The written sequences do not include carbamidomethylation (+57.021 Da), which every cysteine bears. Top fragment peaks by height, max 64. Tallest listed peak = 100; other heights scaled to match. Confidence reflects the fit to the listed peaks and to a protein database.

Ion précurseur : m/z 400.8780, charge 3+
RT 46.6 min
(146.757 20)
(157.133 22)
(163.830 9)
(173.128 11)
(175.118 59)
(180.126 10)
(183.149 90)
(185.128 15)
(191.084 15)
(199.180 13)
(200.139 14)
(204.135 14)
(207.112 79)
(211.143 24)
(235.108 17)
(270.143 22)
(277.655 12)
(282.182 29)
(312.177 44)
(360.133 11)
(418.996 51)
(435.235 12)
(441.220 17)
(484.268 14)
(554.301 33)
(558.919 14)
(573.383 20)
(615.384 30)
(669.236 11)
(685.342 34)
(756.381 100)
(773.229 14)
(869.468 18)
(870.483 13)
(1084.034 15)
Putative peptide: YAPIAMLEHR 99%
Mods: none
Formula: C54H85N15O14S
Calculated mass: 1199.6121 Da
Cleavages seen: 8 of 9
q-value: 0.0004
Stretches of unproven order: Y1-A2
Annotated peaks:
(146.757 20) <unknown>
(157.133 22) <int IA-CO>
(163.830 9) <unknown>
(173.128 11) <unknown>
(175.118 59) <y1>
(180.126 10) <unknown>
(183.149 90) <int PI-CO>
(185.128 15) <int IA>
(191.084 15) <unknown>
(199.180 13) <unknown>
(200.139 14) <unknown>
(204.135 14) <unknown>
(207.112 79) <a2>
(211.143 24) <int PI>
(235.108 17) <b2>
(270.143 22) <unknown>
(277.655 12) <y4^2>
(282.182 29) <int API>
(312.177 44) <y2>
(360.133 11) <unknown>
(418.996 51) <unknown>
(435.235 12) <y7^2>
(441.220 17) <y3>
(484.268 14) <unknown>
(554.301 33) <y4>
(558.919 14) <unknown>
(573.383 20) <unknown>
(615.384 30) <unknown>
(669.236 11) <unknown>
(685.342 34) <y5>
(756.381 100) <y6>
(773.229 14) <unknown>
(869.468 18) <y7>
(870.483 13) <unknown>
(1084.034 15) <unknown>

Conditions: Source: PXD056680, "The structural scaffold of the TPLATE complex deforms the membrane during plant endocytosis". Source organism: Arabidopsis thaliana. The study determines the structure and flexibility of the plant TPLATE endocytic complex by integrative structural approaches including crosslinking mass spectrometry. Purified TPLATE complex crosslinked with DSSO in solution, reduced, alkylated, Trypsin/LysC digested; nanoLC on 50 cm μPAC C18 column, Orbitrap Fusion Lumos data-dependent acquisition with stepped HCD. The proteins underwent trypsin digestion.